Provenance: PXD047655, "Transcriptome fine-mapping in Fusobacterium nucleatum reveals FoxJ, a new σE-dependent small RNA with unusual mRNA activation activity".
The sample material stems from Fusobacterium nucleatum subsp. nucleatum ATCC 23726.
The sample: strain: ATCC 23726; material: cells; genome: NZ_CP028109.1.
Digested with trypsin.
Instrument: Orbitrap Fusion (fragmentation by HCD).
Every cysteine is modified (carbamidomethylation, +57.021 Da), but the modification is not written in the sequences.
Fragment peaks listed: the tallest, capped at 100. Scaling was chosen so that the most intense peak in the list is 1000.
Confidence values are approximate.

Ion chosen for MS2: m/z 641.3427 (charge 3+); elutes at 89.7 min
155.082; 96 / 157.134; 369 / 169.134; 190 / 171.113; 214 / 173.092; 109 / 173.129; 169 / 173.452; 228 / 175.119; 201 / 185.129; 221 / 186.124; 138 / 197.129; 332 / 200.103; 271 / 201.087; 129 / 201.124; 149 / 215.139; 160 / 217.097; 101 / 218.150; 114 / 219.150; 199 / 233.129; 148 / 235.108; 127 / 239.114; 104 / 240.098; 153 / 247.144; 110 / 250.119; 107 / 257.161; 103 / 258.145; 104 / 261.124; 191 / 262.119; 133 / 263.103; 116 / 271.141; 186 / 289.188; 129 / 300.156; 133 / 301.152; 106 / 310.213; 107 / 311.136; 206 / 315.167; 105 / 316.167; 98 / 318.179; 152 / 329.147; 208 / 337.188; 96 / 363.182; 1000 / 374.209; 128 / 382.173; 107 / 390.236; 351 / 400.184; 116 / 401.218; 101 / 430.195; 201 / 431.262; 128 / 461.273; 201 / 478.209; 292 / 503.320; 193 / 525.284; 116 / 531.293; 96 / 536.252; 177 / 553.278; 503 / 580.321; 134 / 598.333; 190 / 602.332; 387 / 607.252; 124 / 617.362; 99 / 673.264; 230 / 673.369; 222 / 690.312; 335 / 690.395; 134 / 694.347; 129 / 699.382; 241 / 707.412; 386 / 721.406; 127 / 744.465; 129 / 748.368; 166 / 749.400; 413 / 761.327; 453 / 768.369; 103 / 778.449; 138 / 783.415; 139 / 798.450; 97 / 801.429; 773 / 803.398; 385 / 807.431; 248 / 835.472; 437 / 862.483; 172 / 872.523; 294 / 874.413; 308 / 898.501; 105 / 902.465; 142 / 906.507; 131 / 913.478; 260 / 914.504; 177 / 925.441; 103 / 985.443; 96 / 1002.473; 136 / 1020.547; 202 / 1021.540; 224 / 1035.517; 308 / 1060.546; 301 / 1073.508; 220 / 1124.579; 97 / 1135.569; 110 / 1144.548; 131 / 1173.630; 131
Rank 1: GKEDPYLVNAGAGFITAAK [90%]
Chemical formula: C87H136N22O27 | Precursor error: +6.1 ppm | Intensity explained: 18% | Backbone bonds with an ion: 14 of 18 | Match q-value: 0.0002 | Source protein: 3-oxoacid CoA-transferase, B subunit (dxnH2, D5RCS1) | Position in protein: 63-81 | Residues whose order the peaks leave open: G1-K2, P5-Y6, G13-F14, A18-K19
Assignments:
ion	m/z
y9	835.472
y7	707.412
b7	803.398
y4	390.236
b6	690.312
y11	1020.547
b4	430.195
y5	503.320
y2-NH3	201.124
b8	902.465
b2	186.124
y8	778.449
y10	906.507
y3	289.188
y2	218.150
b3	315.167